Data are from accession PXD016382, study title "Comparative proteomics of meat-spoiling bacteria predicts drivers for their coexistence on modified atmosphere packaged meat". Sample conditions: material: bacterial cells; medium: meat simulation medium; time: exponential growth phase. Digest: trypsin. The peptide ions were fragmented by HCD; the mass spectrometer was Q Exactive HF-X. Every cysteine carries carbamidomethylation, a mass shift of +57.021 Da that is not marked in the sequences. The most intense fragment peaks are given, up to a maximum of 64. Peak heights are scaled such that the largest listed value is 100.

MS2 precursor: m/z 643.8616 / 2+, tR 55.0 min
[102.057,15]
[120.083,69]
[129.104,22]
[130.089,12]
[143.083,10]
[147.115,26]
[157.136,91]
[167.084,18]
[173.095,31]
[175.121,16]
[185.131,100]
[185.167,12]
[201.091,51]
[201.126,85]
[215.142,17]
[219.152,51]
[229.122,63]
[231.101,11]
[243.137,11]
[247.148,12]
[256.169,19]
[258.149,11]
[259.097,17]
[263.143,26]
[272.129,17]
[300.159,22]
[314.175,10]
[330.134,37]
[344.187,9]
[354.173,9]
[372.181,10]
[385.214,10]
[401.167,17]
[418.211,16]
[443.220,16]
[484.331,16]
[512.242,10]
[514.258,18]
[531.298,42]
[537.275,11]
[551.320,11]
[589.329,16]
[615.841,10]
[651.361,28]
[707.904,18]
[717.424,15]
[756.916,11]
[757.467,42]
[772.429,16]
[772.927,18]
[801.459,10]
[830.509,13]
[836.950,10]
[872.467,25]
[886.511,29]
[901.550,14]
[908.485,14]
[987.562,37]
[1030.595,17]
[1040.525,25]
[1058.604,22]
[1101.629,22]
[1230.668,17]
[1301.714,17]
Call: unknown
Neutral mass: 1285.709 Da